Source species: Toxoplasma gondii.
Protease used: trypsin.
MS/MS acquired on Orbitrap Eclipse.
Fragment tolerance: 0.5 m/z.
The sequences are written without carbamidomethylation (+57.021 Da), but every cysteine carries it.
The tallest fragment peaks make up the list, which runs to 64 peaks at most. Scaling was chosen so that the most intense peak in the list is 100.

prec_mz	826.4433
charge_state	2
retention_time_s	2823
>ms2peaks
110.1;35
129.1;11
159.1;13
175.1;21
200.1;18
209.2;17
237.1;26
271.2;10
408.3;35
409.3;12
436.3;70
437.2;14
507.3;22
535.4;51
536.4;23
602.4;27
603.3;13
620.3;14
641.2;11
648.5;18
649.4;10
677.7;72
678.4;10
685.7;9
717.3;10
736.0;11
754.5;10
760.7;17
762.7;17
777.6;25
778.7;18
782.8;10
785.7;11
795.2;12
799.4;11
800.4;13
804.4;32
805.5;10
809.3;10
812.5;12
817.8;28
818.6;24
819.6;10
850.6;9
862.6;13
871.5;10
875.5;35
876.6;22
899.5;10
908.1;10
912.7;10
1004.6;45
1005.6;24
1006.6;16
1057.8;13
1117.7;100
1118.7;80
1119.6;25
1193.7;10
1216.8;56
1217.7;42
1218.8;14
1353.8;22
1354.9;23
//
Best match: AGAVHVLEASDTVNIR
Conf.: secure
PTMs: none; Chemical formula: C70H118N22O24; Mass error: +1.9 ppm; Explained intensity: 70%; Backbone bonds with an ion: 11 of 15; Source protein: Myosin F (TGME49_278870, A0A125YRU2); Precursor neutral mass: 1650.872 Da; Stretches of unproven order: A1-G2, T12-I15
Peak assignments: 110.1 [Imm-H]; 129.1 [b2]; 175.1 [y1]; 200.1 [b3]; 271.2 [a4 or y2-17]; 408.3 [a5]; 436.3 [b5]; 437.2 [b5 13C]; 507.3 [a6]; 535.4 [b6]; 536.4 [b6 13C]; 602.4 [y5]; 603.3 [y5 13C]; 648.5 [b7]; 677.7 [y12^2]; 717.3 [y6]; 762.7 [y14^2]; 777.6 [b8]; 804.4 [y7]; 805.5 [y7 13C]; 817.8 [prec-18^2]; 875.5 [y8]; 876.6 [y8 13C]; 1004.6 [y9]; 1005.6 [y9 13C]; 1117.7 [y10]; 1118.7 [y10 13C]; 1216.8 [y11]; 1217.7 [y11 13C]; 1353.8 [y12]; 1354.9 [y12 13C]